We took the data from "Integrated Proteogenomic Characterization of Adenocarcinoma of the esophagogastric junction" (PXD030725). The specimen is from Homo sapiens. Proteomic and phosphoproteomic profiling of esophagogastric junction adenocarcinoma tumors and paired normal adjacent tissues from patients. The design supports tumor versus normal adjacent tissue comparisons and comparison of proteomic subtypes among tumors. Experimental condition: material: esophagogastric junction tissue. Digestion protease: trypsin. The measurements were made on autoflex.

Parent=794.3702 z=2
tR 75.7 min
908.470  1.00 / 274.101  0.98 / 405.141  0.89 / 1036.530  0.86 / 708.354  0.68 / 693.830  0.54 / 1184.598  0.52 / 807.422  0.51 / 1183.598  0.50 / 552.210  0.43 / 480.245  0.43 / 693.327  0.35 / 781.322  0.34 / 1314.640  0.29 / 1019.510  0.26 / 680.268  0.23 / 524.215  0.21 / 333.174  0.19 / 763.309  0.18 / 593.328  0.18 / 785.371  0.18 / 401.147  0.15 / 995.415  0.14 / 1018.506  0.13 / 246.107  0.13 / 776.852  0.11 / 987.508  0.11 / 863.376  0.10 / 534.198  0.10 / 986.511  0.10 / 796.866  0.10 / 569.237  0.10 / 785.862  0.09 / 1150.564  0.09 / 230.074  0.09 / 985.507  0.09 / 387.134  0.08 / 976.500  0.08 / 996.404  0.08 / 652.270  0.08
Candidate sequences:
1. (+57.02)-TDMFQTVDLFEGK, leaning, 70%
Precursor neutral mass: 1586.726 Da
Assigned peaks: {"y3": 333.174, "y4": 480.245, "y5": 593.328, "y6": 708.354, "y7": 807.422, "y8": 908.470, "y9": 1036.530, "y10": 1183.598, "y11": 1314.640, "b2": 274.101, "b3": 405.141, "b4": 552.210, "b5": 680.268, "b6": 781.322, "b8": 995.415, "y9-17": 1019.510, "b3-18": 387.134, "b4-18": 534.198, "b6-18": 763.309, "a2": 246.107, "a4": 524.215, "a5": 652.270, "p-18(2+)": 785.371, "p-17(2+)": 785.862, "y10 iso1": 1184.598}